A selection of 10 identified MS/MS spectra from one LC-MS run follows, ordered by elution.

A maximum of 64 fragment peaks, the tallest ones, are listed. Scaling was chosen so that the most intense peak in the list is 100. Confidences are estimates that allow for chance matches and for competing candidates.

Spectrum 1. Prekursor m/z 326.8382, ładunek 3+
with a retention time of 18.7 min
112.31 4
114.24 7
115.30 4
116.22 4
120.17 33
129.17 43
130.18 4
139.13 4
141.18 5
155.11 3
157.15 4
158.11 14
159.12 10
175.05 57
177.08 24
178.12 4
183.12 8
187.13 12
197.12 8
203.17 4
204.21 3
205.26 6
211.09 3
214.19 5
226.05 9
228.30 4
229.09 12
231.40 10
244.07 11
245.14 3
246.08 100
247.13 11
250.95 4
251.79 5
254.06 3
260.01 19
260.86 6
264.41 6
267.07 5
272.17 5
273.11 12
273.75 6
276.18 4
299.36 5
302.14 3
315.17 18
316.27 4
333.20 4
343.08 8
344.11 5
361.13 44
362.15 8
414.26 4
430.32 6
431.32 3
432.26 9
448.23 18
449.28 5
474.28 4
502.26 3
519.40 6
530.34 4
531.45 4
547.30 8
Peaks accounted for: y1 175.05 | y2 246.08 | y3 361.13 | y4 432.26 | b3 333.20 | b4 448.23 | b5 547.30 | y1-NH3 158.11 | y2-NH3 229.09 | b2-H2O 187.13 | a2 177.08 | imm F 120.17 | y3 isotope 362.15 | b4 isotope 449.28
Ranking:
#1 GFKDVADAR | 0.99

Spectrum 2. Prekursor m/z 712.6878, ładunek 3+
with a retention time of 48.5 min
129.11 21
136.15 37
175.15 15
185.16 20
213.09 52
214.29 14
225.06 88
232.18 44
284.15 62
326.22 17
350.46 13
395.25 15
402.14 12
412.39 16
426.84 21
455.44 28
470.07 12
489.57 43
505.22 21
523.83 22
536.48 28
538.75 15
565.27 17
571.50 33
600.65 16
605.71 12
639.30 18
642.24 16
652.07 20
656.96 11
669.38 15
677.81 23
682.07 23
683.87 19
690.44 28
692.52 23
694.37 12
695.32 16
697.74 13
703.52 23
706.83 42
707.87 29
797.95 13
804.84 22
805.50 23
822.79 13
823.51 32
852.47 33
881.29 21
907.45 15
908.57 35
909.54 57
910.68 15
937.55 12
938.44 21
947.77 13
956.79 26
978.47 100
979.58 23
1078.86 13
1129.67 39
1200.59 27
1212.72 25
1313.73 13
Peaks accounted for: y1 175.15 | y2 232.18 | y5 505.22 | y6 642.24 | y8 852.47 | y8++ 426.84 | y9 909.54 | y9++ 455.44 | y11 1129.67 | y11++ 565.27 | y12 1200.59 | y13 1313.73 | y16++ 797.95 | y19++ 956.79 | b2 225.06 | b3 326.22 | b6 639.30 | b8 823.51 | b8++ 412.39 | b8-H2O 805.50 | b11-H2O++ 523.83 | y20+++ or y14-H2O++ 683.87 | prec-H2O+++ 706.83 | imm Y 136.15 | y9 isotope 910.68
Ranking:
#1 SHTSEPLAIAGYGPLHASDGR | 0.99

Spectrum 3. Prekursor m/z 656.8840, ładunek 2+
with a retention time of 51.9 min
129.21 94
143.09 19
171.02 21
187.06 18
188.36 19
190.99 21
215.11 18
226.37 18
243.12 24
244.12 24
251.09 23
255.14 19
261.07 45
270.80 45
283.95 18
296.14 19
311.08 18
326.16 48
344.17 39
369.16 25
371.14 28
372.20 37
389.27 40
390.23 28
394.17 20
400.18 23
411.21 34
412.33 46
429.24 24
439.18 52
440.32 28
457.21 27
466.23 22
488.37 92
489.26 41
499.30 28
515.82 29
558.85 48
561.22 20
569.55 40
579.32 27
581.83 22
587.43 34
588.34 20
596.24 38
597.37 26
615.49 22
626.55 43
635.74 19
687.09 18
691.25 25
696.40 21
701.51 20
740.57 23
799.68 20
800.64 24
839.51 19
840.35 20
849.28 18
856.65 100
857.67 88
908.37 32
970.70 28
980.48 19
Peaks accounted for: y2 261.07 | y3 389.27 | y4 488.37 | y5 587.43 | y7 799.68 | y8 856.65 | b2 129.21 | b3 243.12 | b4 344.17 | b5 457.21 | y2-NH3 244.12 | y5-H2O 569.55 | b4-H2O 326.16 | b5-H2O 439.18 | a3 215.11 | a5 or y8++ 429.24 | y4 isotope 489.26
Ranking:
#1 AGNTLGVLVVQNK | 0.99

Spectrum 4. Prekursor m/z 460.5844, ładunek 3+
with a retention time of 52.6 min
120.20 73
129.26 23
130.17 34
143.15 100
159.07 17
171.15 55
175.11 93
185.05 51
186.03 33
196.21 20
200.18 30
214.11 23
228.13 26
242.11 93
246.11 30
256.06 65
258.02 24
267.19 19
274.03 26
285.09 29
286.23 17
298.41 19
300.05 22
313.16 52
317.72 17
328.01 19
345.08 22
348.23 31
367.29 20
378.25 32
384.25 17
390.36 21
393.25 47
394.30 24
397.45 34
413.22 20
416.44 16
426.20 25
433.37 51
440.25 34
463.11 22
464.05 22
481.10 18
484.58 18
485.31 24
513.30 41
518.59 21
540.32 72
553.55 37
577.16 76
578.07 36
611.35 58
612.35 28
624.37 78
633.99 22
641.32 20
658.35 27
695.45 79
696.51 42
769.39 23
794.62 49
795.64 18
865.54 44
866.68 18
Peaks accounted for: y1 175.11 | y4 440.25 | y6 624.37 | y7 695.45 | y7++ 348.23 | y8 794.62 | y9 865.54 | y9++ 433.37 | y11++ 518.59 | b3 274.03 | b4 345.08 | b2-H2O 185.05 | y2 or a3 246.11 | y7 isotope 696.51 | y8 isotope 795.64 | y9 isotope 866.68
Ranking:
#1 DSAAAVAVAALHGAR | 0.99

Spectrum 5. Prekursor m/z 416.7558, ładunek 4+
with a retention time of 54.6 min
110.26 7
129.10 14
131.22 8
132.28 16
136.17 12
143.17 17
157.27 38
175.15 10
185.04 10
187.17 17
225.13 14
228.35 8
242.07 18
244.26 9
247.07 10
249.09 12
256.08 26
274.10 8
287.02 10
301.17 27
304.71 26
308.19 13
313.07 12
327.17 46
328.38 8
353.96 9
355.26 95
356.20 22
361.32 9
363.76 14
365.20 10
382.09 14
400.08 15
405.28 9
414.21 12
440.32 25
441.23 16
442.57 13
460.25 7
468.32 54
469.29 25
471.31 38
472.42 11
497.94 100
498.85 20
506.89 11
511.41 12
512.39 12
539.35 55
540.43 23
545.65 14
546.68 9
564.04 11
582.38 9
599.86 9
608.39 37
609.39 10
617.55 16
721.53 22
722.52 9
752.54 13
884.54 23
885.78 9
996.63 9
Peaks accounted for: y2 244.26 | y3 301.17 | y4 414.21 | y5 471.31 | y6 608.39 | y6++ 304.71 | y7 721.53 | y7++ 361.32 | y8 884.54 | b3 355.26 | b4 468.32 | b5 539.35 | a3 327.17 | a4 440.32 | a5 511.41 | a1 or y1-H2O 129.10 | y9++ or b14+++ 506.89 | imm H 110.26 | imm Y 136.17 | b3 isotope 356.20 | b5 isotope 540.43 | y6 isotope 609.39 | y7 isotope 722.52
Ranking:
#1 RVVIALQYIHGIGPK | 0.99

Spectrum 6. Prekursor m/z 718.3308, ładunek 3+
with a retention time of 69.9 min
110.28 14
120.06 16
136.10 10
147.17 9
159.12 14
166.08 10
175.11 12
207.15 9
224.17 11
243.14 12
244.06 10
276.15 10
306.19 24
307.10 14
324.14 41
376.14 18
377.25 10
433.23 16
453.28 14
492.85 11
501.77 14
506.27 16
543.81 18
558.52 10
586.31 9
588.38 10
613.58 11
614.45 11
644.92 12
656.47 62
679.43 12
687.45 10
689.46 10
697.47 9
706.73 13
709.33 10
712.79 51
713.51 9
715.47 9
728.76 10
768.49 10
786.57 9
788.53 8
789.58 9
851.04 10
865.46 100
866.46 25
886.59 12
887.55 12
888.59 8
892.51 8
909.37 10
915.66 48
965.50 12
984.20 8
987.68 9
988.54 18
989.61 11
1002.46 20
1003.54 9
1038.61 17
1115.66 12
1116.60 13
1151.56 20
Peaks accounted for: y1 175.11 | y2 306.19 | y4 506.27 | y6 768.49 | y7 865.46 | y7++ 433.23 | y8 1002.46 | y8++ 501.77 | y9 1115.66 | y9++ 558.52 | y11++ 679.43 | y13++ 786.57 | y15++ 915.66 | y16++ 984.20 | y16+++ 656.47 | b2 324.14 | b7 909.37 | b8 1038.61 | b9 1151.56 | b10++ 644.92 | b3 or y11+++ 453.28 | y14++ or b14-H2O++ 851.04 | imm F 120.06 | imm W 159.12 | y7 isotope 866.46 | y8 isotope 1003.54
Ranking:
#1 WHEEDVLEIHPFDAEMR | 0.99

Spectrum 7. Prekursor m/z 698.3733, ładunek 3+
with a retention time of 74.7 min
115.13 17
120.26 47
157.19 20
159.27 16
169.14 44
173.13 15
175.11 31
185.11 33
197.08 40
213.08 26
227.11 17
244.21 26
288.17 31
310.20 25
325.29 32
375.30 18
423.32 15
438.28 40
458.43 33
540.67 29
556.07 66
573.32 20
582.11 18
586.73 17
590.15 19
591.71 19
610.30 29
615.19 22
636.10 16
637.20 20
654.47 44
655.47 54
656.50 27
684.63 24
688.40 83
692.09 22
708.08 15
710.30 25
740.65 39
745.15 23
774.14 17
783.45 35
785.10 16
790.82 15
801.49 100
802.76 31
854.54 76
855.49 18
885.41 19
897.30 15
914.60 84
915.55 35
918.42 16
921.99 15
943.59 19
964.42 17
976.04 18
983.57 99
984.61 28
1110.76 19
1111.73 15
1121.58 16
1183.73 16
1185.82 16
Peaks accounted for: y1 175.11 | y2 288.17 | y4 458.43 | y5 573.32 | y6 688.40 | y7 801.49 | y8 914.60 | y10 1110.76 | y10++ 556.07 | b4++ 197.08 | b8 783.45 | b9 854.54 | b10 983.57 | b11++ 540.67 | y1-H2O 157.19 | b4-H2O 375.30 | imm F 120.26 | b9 isotope 855.49 | y8 isotope 915.55 | b10 isotope 984.61 | y10 isotope 1111.73
Ranking:
#1 VVHGGADFAEPVLIDDAVLR | 0.99

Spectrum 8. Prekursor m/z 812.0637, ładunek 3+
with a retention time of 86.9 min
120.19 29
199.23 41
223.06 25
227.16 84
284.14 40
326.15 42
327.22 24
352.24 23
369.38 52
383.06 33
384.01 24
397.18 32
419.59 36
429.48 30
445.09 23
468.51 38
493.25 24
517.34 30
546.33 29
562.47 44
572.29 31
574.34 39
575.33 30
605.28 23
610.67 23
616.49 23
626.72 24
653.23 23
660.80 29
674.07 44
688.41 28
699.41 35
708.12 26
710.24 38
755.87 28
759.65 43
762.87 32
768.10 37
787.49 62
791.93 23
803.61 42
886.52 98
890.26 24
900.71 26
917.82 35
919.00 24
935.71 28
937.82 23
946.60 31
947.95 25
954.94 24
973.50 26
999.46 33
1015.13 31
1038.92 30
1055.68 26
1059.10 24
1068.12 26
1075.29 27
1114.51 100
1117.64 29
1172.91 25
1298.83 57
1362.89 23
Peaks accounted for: y5 517.34 | y6 574.34 | y7 688.41 | y8 787.49 | y9 900.71 | y11 1117.64 | y14++ 710.24 | y15++ 759.65 | b8 803.61 | b15++ 768.10
Ranking:
#1 SYPGVEGLNVAVMGC[+57.0215]IVNGPGESK | 0.90

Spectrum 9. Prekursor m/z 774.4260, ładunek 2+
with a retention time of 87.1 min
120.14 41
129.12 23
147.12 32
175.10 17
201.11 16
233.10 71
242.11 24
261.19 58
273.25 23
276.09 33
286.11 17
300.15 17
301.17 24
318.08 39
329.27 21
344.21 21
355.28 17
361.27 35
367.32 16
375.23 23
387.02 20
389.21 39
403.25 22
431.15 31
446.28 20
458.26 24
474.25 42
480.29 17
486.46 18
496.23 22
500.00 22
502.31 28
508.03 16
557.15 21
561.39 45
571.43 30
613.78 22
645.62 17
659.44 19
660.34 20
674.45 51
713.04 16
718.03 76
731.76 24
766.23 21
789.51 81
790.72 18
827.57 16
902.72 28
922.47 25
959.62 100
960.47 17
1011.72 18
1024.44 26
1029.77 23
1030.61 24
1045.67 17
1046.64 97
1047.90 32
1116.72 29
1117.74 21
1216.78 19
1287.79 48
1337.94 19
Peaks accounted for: y1 175.10 | y3 375.23 | y4 446.28 | y5 561.39 | y6 674.45 | y7 789.51 | y8 902.72 | y9 959.62 | y9++ 480.29 | y10 1046.64 | y12 1216.78 | y13 1287.79 | y14++ 718.03 | b2 261.19 | b4 389.21 | b5 502.31 | b6-H2O 571.43 | a2 233.10 | a4 361.27 | imm F 120.14 | y9 isotope 960.47
Ranking:
#1 LFAGLSGLDLDATVR | 0.99

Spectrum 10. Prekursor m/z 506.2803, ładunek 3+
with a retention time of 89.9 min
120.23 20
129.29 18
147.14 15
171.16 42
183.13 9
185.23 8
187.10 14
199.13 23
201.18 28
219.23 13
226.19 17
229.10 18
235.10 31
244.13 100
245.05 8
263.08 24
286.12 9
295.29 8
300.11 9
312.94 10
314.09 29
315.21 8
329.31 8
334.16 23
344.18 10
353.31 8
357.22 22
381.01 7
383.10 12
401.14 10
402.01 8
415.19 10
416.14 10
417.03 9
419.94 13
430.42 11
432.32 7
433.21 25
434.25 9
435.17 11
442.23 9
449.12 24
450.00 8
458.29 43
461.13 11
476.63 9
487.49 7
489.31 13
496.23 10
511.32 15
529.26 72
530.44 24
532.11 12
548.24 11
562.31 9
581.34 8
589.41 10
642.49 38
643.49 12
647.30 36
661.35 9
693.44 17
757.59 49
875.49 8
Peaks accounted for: y1 147.14 | y2 244.13 | y3 357.22 | y4 458.29 | y5 529.26 | y6 642.49 | y7 757.59 | b2 199.13 | b3 314.09 | b6 647.30 | b7++ 381.01 | b8 875.49 | y2-H2O 226.19 | y5-H2O 511.32 | a2 171.16 | a3 286.12 | a4 433.21 | y6 isotope 643.49
Ranking:
#1 VVDFADLDLATLPK | 0.99

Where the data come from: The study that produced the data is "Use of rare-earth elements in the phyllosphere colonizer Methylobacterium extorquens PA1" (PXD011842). The analysed material came from Methylorubrum extorquens PA1. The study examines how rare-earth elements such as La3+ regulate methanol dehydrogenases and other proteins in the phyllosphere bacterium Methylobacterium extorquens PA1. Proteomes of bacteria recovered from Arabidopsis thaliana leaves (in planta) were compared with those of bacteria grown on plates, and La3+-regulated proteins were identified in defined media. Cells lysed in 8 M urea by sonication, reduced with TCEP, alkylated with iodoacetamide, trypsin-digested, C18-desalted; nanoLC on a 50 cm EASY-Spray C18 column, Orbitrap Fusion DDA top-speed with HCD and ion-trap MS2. The sample: strain: PA1; material: bacterial cells. Cleavage enzyme: trypsin. Spectra from Orbitrap Fusion, fragmentation method HCD. Expect fragment mass errors of up to 0.5 m/z.